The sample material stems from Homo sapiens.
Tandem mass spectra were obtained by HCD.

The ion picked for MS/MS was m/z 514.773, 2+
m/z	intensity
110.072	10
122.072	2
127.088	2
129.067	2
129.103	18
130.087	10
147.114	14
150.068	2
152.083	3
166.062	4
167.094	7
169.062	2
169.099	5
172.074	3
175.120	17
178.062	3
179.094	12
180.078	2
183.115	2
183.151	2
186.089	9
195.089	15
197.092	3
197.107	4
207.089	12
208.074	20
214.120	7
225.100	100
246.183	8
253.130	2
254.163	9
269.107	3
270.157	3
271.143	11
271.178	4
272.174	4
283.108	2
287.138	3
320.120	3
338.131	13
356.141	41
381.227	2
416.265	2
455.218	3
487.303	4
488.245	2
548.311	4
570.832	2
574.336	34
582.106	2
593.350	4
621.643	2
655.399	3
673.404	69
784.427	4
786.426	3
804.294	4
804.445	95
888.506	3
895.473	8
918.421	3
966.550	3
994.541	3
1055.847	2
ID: SHMVSAQIR [very high]
Species: Homo sapiens | Neutral mass: 1027.531 Da | Order not shown by the fragments: S1-H2, Q7-I8
Peak identities:
b2 225.100
y7 804.445
y6 673.404
b3 356.141
y5 574.336
y1 175.120
b3-18 338.131
b2-18 207.089
H immonium 110.072
y2-17 271.178
a2 197.107
y4 487.303
internal-HM 269.107
internal-SAQ 287.138
y6-18 655.399
y3 416.265